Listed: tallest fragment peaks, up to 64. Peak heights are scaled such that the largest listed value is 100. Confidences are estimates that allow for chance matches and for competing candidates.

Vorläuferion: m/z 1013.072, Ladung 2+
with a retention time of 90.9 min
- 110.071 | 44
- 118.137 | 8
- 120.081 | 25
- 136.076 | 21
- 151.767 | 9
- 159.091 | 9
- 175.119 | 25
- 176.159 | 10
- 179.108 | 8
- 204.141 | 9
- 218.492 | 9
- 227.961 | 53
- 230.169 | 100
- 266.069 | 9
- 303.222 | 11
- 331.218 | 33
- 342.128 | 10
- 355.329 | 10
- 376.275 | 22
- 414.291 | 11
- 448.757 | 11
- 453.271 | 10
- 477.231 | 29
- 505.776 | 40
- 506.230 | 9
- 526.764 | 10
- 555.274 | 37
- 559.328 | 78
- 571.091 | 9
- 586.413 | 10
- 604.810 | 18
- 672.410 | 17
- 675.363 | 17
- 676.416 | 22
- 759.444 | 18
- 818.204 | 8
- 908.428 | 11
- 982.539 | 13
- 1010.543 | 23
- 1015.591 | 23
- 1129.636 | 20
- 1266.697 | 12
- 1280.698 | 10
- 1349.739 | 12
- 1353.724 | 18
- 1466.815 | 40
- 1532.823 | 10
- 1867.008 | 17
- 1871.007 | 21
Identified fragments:
230.17	tag ion
559.33	b3
110.07	Imm-H
1466.82	y12
505.78	b7++
331.22	b1
175.12	y1
120.08	Imm-F
1010.54	b7
1015.59	y8
676.42	y5
1129.64	y9
1353.72	y11
759.44	b5
672.41	b4
675.36	b10++
1266.70	y10
303.22	a1
453.27	internal-PLEL
Candidate sequences: {"(+229.16)-TLDLSHNPLELFQLR": "99%"}
Monoisotopic mass: 2024.1258 Da | Matched intensity: 57% | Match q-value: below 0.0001 | From protein: Protein flightless-1 (fliI, Q24020) | Order not fixed by the main ion series: L2-D3, P8-E10, L11-L14

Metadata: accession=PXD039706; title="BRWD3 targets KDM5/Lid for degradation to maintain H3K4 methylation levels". Organism: Drosophila melanogaster. Conditions of this sample: material: embryos; time: 18-24 h after egg laying; extract: anti-HA immunoprecipitation; mixed conditions: BRWD3-HA IP and Oregon-R control IP, 3 replicates each. Proteins were cut into peptides with trypsin. Acquired on Orbitrap Fusion with HCD.